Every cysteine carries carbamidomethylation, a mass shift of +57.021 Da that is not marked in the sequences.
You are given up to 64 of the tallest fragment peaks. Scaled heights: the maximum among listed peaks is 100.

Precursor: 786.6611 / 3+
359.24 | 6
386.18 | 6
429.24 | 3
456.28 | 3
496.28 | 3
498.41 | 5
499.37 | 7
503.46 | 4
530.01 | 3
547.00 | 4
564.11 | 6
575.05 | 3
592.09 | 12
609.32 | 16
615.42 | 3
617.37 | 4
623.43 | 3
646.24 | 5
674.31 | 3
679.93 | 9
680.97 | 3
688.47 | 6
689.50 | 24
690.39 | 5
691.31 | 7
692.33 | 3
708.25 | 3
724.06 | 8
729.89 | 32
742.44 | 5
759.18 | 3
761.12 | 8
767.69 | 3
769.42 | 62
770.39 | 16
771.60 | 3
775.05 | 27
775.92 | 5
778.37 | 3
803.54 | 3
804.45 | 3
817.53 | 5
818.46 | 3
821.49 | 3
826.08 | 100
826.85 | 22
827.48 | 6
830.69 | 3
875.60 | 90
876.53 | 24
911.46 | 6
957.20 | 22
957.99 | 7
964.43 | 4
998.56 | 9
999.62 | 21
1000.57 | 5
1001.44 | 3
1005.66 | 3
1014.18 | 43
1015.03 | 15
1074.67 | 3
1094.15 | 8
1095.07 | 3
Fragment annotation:
m/z 617.37: y5
m/z 689.50: y12++
m/z 769.42: y13++ +C
m/z 826.08: y14++ +L
m/z 875.60: y15++ +V
m/z 957.20: y16++ +Y
m/z 1014.18: y17++ +N
m/z 1094.15: y18++ +C
m/z 729.89: y18+++
m/z 708.25: b6
m/z 821.49: b7 +L
m/z 592.09: b5-NH3
m/z 609.32: y11++ or b5
Candidate: GNCNYVLCCPDTTADGCKPR
Confidence: 99%
Error: -1.8 ppm | Explained intensity: 56% | Backbone bonds with an ion: 8 of 19 | Precursor neutral mass: 2356.961 Da | Stretches of unproven order: G1-N2, C9-D15, G16-R20

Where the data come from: Sample origin: Trypanosoma brucei brucei TREU927. The sample: strain: TREU927; material: affinity-purified mitoribosomal small subunit assembly intermediate. Protease: trypsin. Instrument: LTQ Orbitrap Elite. Fragment masses are of low resolution, good to about 0.5 m/z.